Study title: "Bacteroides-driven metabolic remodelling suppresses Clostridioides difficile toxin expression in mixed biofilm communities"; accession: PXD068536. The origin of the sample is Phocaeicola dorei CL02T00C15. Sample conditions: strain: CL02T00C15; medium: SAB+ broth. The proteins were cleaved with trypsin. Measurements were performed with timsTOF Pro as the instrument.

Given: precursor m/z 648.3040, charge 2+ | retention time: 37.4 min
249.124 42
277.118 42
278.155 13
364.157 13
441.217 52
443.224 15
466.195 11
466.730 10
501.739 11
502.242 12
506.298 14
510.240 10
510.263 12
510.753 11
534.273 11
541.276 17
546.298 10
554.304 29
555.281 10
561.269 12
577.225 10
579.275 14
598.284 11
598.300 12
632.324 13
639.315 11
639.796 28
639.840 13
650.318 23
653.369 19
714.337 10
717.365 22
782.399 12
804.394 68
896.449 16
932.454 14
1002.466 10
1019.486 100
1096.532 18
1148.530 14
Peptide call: FESQSYIYMK
ID confidence: 99%
PTMs: none
Molecular formula: C60H86N12O18S
Error: +2.4 ppm
Backbone bonds with an ion: 8 of 9
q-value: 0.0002
Observed mass: 1294.593 Da
Ion assignments:
249.124 42 a2
277.118 42 b2
278.155 13 y2
364.157 13 n/a
441.217 52 y3
443.224 15 n/a
466.195 11 int(SQSY)
466.730 10 y7 2+
501.739 11 y8-NH3 2+
502.242 12 y8-NH3 2+ isotope
506.298 14 n/a
510.240 10 y8 2+
510.263 12 n/a
510.753 11 n/a
534.273 11 n/a
541.276 17 n/a
546.298 10 n/a
554.304 29 y4
555.281 10 n/a
561.269 12 n/a
577.225 10 n/a
579.275 14 n/a
598.284 11 n/a
598.300 12 n/a
632.324 13 n/a
639.315 11 n/a
639.796 28 precursor-NH3 2+
639.840 13 n/a
650.318 23 n/a
653.369 19 n/a
714.337 10 n/a
717.365 22 y5
782.399 12 n/a
804.394 68 y6
896.449 16 n/a
932.454 14 y7
1002.466 10 y8-NH3
1019.486 100 y8
1096.532 18 n/a
1148.530 14 y9